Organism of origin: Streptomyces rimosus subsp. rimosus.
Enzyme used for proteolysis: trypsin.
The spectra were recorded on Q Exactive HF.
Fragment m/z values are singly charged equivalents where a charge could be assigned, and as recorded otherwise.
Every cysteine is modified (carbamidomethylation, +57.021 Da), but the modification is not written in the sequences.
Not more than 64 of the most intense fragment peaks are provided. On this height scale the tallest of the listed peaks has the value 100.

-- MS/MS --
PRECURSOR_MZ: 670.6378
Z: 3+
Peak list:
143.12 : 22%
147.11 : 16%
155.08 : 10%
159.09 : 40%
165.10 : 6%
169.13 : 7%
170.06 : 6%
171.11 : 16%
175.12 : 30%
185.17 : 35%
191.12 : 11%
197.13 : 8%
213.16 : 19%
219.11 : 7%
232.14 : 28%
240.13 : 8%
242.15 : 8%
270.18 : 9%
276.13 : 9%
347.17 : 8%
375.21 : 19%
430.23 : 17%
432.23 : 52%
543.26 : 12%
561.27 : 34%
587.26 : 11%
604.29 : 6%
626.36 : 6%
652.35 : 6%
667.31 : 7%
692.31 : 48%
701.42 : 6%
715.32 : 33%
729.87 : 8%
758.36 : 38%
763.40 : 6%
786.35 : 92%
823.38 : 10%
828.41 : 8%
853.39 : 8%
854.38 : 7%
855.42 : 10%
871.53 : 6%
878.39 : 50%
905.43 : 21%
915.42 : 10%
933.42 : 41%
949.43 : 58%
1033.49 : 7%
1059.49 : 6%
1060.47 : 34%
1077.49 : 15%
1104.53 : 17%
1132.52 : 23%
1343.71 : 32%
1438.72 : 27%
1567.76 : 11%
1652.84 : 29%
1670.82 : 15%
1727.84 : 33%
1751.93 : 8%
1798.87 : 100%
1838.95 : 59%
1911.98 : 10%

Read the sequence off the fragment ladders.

With a charge of 3+, the precursor at m/z 670.6378 amounts to 2008.892 Da as a neutral molecule.

Reading the y ions from the C-terminus, with water plus a proton (19.018) as the start:
y1 147.11: +128.09 = K
y3 375.21: +228.10 = a gap, perhaps D + L/I, or E + V, or M + P, or N + N
y4 432.23: +57.02 = G
y5 561.27: +129.04 = E
y6 692.31: +131.04 = M
y7 878.39: +186.08 = W
y8 949.43: +71.04 = A
y9 1077.49: +128.06 = Q
Going from the last y ion to the whole peptide (MH+): 932.41 = an open gap

b series from the N-terminal end, starting value H+ (1.007):
b 587.26: +586.25 = an open gap
b 715.32: +128.06 = Q
b 786.35: +71.03 = A
b 933.42: +147.07 = F
b 1132.52: +199.10 = a gap, perhaps A + Q

Reading, N- to C-terminus: {586.25}QAFQAWMEG{228.10}K (unresolved stretches are given as masses).

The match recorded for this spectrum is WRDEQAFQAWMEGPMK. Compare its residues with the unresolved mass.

586.25 = WRDE (calculated 586.250)
228.10 = PM (calculated 228.093)
Whole peptide: calculated 2008.892 Da, measured 2008.892.

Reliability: confident, 99%
Labelled peaks: 147.11 y1+; 155.08 int. GP; 159.09 immonium W; 191.12 int. AF-CO; 219.11 int. AF; 276.13 int. FQ; 347.17 int. QAF; 375.21 y3+; 432.23 y4+; 543.26 y5-H2O+; 561.27 y5+; 587.26 b4+; 692.31 y6+; 715.32 b5+; 758.36 a6+; 786.35 b6+; 878.39 y7+; 905.43 a7+; 915.42 b7-H2O+; 933.42 b7+; 949.43 y8+; 1060.47 y9-NH3+; 1077.49 y9+; 1104.53 a9+; 1132.52 b9+